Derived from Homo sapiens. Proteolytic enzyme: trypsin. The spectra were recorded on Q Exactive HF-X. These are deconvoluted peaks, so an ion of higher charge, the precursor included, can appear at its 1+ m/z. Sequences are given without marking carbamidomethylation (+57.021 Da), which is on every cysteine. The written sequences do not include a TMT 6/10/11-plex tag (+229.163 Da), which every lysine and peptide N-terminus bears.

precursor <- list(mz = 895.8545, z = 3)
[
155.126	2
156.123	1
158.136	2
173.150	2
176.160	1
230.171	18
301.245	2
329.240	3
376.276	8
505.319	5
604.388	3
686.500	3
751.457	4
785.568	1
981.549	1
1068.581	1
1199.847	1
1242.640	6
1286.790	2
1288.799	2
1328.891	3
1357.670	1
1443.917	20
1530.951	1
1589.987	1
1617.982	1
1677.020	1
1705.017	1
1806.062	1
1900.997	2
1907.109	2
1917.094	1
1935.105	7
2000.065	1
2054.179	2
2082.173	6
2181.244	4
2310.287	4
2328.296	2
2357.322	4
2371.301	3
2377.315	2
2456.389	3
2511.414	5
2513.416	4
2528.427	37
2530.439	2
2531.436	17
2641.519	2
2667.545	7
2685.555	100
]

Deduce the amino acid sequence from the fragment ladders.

From precursor m/z 895.8545 and charge 3+, the neutral mass comes to 2684.542 Da.

The y series goes from the C-terminus, and its starting value is water plus a proton (19.018):
y1 376.276: +357.258 = K(+229.16)
y2 505.319: +129.043 = E
y3 604.388: +99.069 = V
y4 751.457: +147.069 = F
y6 981.549: +230.092 = maybe E + T, or M + V; order not shown
y7 1068.581: +87.032 = S
y9 1242.640: +174.059 = maybe S + S
y10 1357.670: +115.030 = D
y 1900.997: +543.327 = maybe K(+229.16) + W; order not shown
y 2000.065: +99.068 = V
y 2357.322: +357.257 = K(+229.16)
Remainder from the last y ion to MH+: 328.23 = V with the terminal +229.16

b series from the N-terminal end, starting value H+ (1.007):
b1 329.240: +328.233 = V with the terminal +229.16
b2 686.500: +357.260 = K(+229.16)
b3 785.568: +99.068 = V
b5 1199.847: +414.279 = maybe G + K(+229.16); order not shown
b6 1328.891: +129.044 = E
b7 1443.917: +115.026 = D
b8 1530.951: +87.034 = S
b9 1617.982: +87.031 = S
b10 1705.017: +87.035 = S
b11 1806.062: +101.045 = T
b12 1935.105: +129.043 = E
b13 2082.173: +147.068 = F
b14 2181.244: +99.071 = V
b15 2310.287: +129.043 = E
How far from the last b ion to MH+ minus water? 357.25 = K(+229.16)

Combined: VKV<414.279>EDSSSTEFVEK. These steps give only the mass of each gap.

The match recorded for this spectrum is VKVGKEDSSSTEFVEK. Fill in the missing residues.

414.279 Da is GK[TMT6plex], whose residues add up to 414.279.
Whole peptide: calculated 2684.541 Da, measured 2684.542.

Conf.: 99%
What each peak is: 376.276 is y1, 505.319 is y2, 604.388 is y3, 751.457 is y4, 981.549 is y6, 1068.581 is y7, 1242.640 is y9, 1357.670 is y10, 1900.997 is y13, 2000.065 is y14, 2357.322 is y15, 329.240 is b1, 686.500 is b2, 785.568 is b3, 1199.847 is b5, 1328.891 is b6, 1443.917 is b7, 1530.951 is b8, 1617.982 is b9, 1705.017 is b10, 1806.062 is b11, 1935.105 is b12, 2082.173 is b13, 2181.244 is b14, 2310.287 is b15, 1917.094 is b12-H2O, 301.245 is a1, 1589.987 is a9, 1677.020 is a10, 1907.109 is a12, 2054.179 is a13, 2685.555 is precursor, 230.171 is cleaved tag